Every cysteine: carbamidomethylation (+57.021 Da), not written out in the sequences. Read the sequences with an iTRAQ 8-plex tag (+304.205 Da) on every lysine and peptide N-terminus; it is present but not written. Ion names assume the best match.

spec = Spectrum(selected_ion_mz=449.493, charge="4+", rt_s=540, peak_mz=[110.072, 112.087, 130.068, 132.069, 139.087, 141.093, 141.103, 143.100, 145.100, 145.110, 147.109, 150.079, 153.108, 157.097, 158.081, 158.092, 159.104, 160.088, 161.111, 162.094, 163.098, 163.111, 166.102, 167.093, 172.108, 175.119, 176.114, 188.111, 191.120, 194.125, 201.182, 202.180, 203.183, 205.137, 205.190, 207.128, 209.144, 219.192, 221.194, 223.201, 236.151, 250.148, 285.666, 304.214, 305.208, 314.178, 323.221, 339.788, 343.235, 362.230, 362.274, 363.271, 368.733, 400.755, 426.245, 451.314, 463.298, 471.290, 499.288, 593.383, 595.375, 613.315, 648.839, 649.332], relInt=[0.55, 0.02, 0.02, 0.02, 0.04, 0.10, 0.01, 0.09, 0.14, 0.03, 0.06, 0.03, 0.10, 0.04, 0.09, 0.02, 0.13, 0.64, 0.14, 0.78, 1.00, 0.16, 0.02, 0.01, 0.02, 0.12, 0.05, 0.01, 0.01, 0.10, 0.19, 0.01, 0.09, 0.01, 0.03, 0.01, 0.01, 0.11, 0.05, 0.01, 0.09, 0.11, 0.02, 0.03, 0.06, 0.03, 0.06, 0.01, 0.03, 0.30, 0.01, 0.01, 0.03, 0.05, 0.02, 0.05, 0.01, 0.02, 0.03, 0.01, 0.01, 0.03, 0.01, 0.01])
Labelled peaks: 175.119 (y1 +R); 304.214 (y2++ +K); 368.733 (y3++ +E); 426.245 (y4++ +N(+0.98)); 613.315 (y8++); 648.839 (y9++ +A); 362.230 (b1 +G); 499.288 (b2 +H); 250.148 (b2++); 285.666 (b3++ +A); 314.178 (b4++ +G); 158.092 (y1-NH3); 471.290 (a2); 110.072 (imm. H); 112.087 (imm. R-NH3); 305.208 (cleaved tag)
Best match: GHAGTTDN(+0.98)EKR
Confidence in the match: very high, 98%
Chemical formula: C60[13C]14H123N23[15N]2O26
Theoretical neutral mass: 1793.9481 Da
Backbone bonds with an ion: 8 of 10
Measured neutral mass: 1793.943 Da
Order not shown by the fragments: T5-D7

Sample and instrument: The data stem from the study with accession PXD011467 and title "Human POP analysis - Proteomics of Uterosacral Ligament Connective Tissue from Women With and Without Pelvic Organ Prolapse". Derived from Homo sapiens. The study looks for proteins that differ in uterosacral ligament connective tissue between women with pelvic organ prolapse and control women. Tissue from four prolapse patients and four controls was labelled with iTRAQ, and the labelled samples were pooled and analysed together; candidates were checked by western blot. Experimental condition: material: uterosacral ligament connective tissue. Proteins were digested with trypsin. Instrument for these spectra: Q Exactive.